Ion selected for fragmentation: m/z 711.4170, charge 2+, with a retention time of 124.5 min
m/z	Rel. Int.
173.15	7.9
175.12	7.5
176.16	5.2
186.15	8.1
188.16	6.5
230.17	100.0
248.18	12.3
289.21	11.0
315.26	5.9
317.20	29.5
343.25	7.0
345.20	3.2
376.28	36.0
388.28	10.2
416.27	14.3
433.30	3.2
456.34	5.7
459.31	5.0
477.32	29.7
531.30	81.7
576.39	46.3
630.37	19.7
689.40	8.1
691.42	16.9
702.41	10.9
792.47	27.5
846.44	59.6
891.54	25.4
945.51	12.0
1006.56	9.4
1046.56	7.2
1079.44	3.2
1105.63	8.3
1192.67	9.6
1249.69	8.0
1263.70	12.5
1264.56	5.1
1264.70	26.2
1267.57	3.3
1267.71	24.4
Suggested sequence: [+229.1629]-SVDVTDVTK[+229.1629]
How sure: 99%
Lower-ranked matches: none
Chemical formula: C56[13C]8H110N12[15N]2O21 | Calculated mass: 1420.8179 Da | Share of listed intensity explained: 76% | Bond coverage: 8 of 8 | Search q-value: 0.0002 | Protein: Lysine-specific demethylase PHF2 (PHF2, O75151) | Residues: 158-166 | Protein's organism: Homo sapiens
Peak identities:
- y1+, 376.28
- y2+, 477.32
- y3+, 576.39
- y4+, 691.42
- y5+, 792.47
- y6+, 891.54
- y7+, 1006.56
- y8+, 1105.63
- b1+, 317.20
- b2+, 416.27
- b3+, 531.30
- b4+, 630.37
- b6+, 846.44
- b7+, 945.51
- b8+, 1046.56
- y2-H2O+, 459.31
- a1+, 289.21
- a2+, 388.28
- precursor-H2O++, 702.41
- tag ion, 230.17

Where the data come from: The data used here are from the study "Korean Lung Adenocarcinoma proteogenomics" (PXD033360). The biological material was derived from Homo sapiens. Conditions of this sample: material: lung tissue; clinical group: never-smoker lung adenocarcinoma without EGFR or ALK alteration; extract: tryptic peptides, high-pH reversed-phase fraction, global proteome; fraction: 10. Cleaved with trypsin. Instrument and fragmentation method: Q Exactive, HCD.